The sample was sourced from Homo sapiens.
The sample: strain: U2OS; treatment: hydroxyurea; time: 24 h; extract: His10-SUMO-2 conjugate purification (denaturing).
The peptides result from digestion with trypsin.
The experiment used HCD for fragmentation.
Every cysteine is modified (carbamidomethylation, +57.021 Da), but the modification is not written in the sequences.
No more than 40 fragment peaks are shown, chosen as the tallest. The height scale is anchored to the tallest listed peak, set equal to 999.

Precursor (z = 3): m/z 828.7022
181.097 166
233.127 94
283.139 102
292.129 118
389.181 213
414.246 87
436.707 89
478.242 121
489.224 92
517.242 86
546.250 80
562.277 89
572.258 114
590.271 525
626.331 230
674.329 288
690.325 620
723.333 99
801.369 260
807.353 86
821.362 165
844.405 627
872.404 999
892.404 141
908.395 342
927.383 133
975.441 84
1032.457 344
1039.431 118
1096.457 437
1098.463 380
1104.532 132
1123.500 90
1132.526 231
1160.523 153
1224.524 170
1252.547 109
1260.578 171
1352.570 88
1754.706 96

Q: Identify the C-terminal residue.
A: The residue is arginine (R).

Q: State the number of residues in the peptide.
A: Number of residues: 22.

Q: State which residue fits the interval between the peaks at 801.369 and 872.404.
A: The match is alanine (A): gap 71.035, residue mass 71.037.

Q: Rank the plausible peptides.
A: RNSMTPNAPYQQGMSMPDVM(ox)GR
Posterior probability: 98%

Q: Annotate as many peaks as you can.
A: 478.24 -> y4; 690.33 -> y6; 821.36 -> y7; 908.40 -> y8; 1039.43 -> y9; 1096.46 -> y10; 1224.52 -> y11; 1352.57 -> y12; 489.22 -> b4; 590.27 -> b5; 801.37 -> b7; 872.40 -> b8; 436.71 -> b8^2+; 1132.53 -> b10; 1260.58 -> b11; 723.33 -> b13^2+; 414.25 -> y4-64; 975.44 -> y9-64; 1032.46 -> y10-64; 1160.52 -> y11-64; 1098.46 -> y20-18^2+; 572.26 -> b5-18; 562.28 -> a5; 844.41 -> a8; 1104.53 -> a10; 283.14 -> int PNA; 292.13 -> int YQ; 389.18 -> int PYQ; 517.24 -> int PYQQ